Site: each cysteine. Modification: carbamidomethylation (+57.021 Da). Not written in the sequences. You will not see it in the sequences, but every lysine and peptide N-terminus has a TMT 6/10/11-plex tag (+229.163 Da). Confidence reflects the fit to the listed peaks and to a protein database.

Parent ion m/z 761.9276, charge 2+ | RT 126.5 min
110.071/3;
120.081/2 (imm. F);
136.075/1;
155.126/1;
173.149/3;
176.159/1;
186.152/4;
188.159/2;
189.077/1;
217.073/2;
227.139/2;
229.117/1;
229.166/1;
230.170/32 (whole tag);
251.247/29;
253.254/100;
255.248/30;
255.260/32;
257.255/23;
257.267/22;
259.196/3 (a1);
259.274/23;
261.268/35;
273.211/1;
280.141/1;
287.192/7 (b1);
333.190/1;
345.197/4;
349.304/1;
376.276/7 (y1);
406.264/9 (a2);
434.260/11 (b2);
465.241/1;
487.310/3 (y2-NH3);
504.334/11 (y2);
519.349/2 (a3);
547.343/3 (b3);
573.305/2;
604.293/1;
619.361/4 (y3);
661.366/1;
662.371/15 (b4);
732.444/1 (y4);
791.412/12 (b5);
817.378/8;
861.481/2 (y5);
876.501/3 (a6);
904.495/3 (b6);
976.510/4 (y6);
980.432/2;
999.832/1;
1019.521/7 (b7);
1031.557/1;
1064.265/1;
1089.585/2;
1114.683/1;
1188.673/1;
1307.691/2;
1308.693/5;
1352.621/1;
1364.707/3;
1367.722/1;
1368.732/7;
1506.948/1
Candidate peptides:
- GFIDEIDQK [99%]
Monoisotopic mass: 1521.8445 Da; Precursor mass error: -2.5 ppm; Explained intensity: 27%; Backbone bonds with an ion: 8 of 8; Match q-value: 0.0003; Stretches of unproven order: none

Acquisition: The biological material was derived from Mytilus galloprovincialis. Sample details: material: oocytes; multiplexed conditions: seawater control, DMSO 1.5 M, ethylene glycol 1.5 M, each cryoprotectant with flash freezing or monitored slow freezing; fraction: 3. The sample was digested using trypsin. The mass spectrometer used for acquisition was LTQ Orbitrap Elite.